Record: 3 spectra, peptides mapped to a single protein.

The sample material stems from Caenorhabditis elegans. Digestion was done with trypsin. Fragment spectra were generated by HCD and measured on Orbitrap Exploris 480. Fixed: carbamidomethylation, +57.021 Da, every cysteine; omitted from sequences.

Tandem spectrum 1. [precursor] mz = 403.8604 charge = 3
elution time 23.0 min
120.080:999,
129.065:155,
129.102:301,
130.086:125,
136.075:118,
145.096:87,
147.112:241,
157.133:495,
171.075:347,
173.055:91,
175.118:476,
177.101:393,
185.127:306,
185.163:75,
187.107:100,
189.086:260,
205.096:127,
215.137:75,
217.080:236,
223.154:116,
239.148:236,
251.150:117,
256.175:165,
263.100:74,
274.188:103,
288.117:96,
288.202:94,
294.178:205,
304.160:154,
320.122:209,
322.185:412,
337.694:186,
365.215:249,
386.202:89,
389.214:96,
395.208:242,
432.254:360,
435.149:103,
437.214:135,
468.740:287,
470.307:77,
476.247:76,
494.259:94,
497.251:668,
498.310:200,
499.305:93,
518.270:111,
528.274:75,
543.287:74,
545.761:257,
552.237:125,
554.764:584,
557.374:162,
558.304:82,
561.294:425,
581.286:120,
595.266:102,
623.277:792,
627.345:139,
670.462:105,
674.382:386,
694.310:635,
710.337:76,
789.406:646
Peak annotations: 120.080 (immonium F), 173.055 (internal DG), 175.118 (y1), 177.101 (internal GF-CO), 189.086 (a2), 205.096 (internal GF), 217.080 (b2), 263.100 (internal FD), 304.160 (y2), 320.122 (internal DGF), 337.694 (y5++), 386.202 (y6-H2O++), 395.208 (y6++), 432.254 (y3), 435.149 (internal DGFD), 468.740 (y7++), 497.251 (y8++), 543.287 (y4-H2O), 545.761 (y9-H2O++), 554.764 (y9++), 561.294 (y4), 674.382 (y5), 789.406 (y6)
Best candidate: TDGFDLEKER
P(correct): 90%
Lower-ranked matches: -

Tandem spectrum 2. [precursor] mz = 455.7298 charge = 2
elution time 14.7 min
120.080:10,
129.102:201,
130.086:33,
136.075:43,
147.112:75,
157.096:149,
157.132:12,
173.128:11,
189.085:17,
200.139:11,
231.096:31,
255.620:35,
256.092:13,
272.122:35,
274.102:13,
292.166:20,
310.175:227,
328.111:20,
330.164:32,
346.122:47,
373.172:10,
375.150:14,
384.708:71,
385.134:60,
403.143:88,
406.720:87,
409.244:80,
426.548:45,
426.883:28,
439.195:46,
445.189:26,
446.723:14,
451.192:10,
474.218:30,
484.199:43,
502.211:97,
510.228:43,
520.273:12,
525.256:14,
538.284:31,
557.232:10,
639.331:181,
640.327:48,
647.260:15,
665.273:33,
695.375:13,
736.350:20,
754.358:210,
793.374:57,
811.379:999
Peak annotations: 129.102 (a2), 130.086 (y1-NH3), 136.075 (immonium Y), 147.112 (y1), 157.096 (b2), 231.096 (internal TE), 256.092 (internal GDT-H2O), 272.122 (b3), 274.102 (internal GDT), 292.166 (y2-H2O), 310.175 (y2), 328.111 (internal DTE-H2O), 330.164 (internal TEV), 346.122 (internal DTE), 373.172 (b4), 403.143 (internal GDTE), 409.244 (y3), 445.189 (internal DTEV), 446.723 (precursor-H2O++), 474.218 (a5), 484.199 (b5-H2O), 502.211 (b5), 520.273 (y4-H2O), 538.284 (y4), 639.331 (y5), 736.350 (y6-H2O), 754.358 (y6), 793.374 (y7-H2O), 811.379 (y7)
Best candidate: VGDTEVYK
P(correct): 99%
Lower-ranked matches: -

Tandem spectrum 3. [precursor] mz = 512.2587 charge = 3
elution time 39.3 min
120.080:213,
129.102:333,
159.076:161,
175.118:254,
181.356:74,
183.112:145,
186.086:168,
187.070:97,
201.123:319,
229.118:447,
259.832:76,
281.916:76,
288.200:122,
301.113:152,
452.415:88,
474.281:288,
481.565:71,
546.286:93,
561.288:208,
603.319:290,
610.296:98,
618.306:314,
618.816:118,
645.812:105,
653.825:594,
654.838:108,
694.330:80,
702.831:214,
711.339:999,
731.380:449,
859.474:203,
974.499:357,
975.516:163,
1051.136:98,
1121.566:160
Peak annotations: 120.080 (immonium F), 159.076 (internal DA-CO), 175.118 (y1), 186.086 (internal AN), 187.070 (internal DA), 201.123 (a2), 229.118 (b2), 288.200 (y2), 301.113 (internal DAN), 474.281 (y3), 561.288 (y8++), 603.319 (y4), 618.306 (y9++), 653.825 (y10++), 702.831 (y11-NH3++), 711.339 (y11++), 731.380 (y5), 859.474 (y6), 974.499 (y7), 1121.566 (y8)
Best candidate: IDANFDKQEWLR
P(correct): 99%
Lower-ranked matches: -

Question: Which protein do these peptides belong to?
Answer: Probable mitochondrial import inner membrane translocase subunit tin-44 (tin-44, O02161).

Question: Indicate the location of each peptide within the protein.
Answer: VGDTEVYK (149-156), TDGFDLEKER (188-197), IDANFDKQEWLR (278-289).

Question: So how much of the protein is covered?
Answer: Residue count: 30 covered of 425 total (7%).